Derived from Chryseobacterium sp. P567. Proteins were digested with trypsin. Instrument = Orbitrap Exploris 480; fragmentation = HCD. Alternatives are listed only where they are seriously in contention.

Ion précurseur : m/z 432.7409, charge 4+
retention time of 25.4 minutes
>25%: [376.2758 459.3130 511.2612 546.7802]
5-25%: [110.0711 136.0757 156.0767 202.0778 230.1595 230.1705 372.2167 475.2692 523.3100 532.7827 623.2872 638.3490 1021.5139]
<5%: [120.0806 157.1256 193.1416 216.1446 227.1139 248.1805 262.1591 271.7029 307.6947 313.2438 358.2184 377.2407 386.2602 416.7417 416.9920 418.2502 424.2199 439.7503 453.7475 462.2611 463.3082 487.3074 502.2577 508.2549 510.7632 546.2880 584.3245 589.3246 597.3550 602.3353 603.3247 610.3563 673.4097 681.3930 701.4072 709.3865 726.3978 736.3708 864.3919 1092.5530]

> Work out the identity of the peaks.
y1	376.28
y2	523.31
y2++	262.16
b3++	307.69
b4++	372.22
b5++	453.75
b6	1021.51
b6++	511.26
b7	1092.55
b7++	546.78
b8++	603.32
y2-CH4SO	459.31
y2-CH4SO++	230.16
b3-NH3	597.36
b4-NH3	726.40
b6-H2O++	502.26
precursor-CH4SO++++	416.74
Y immonium	136.08
intact tag	230.17
precursor-CH4SO++++ isotope	416.99

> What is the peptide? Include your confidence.
(tmt)-IRDEYDAIM(ox)K(tmt), probability 99%

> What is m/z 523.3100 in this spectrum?
What appears at m/z 523.3100 is y2, namely the last 2 residues (MK), charge 1+.